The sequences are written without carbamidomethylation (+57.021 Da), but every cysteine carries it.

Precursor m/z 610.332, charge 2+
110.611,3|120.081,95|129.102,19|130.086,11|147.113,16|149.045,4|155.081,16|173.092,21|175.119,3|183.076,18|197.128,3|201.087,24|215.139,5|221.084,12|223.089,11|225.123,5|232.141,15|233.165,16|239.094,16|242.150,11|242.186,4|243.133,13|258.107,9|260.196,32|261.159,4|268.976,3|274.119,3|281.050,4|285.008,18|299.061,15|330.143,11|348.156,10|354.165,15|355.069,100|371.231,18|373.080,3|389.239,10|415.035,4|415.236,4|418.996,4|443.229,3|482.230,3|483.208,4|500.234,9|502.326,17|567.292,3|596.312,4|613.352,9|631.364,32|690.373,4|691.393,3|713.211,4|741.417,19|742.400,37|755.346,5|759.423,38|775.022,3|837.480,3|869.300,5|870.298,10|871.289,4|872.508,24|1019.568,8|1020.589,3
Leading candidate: EAFLQELELK
Confidence in the match: almost certain, 99%
Explained intensity: 64% | Backbone bonds with an ion: 8 of 9 | Measured neutral mass: 1218.649 Da
Ion assignments: F immonium 120.081, y1-H2O+ 129.102, y1-NH3+ 130.086, y1+ 147.113, a2+ 173.092, b2-H2O+ 183.076, b2+ 201.087, int EL-CO 215.139, int EL-H2O 225.123, int FL-CO 233.165, int LQ 242.150, y2-H2O+ 242.186, int EL 243.133, int QE 258.107, y2+ 260.196, int FL 261.159, b3-H2O+ 330.143, b3+ 348.156, y3-H2O+ 371.231, y3+ 389.239, b4-H2O+ 443.229, int QELE 500.234, y4+ 502.326, y5-H2O+ 613.352, y5+ 631.364, y6-H2O+ 741.417, y6-NH3+ 742.400, y6+ 759.423, y7+ 872.508, y8+ 1019.568

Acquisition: Material from Homo sapiens was analysed. Fragmentation technique: HCD.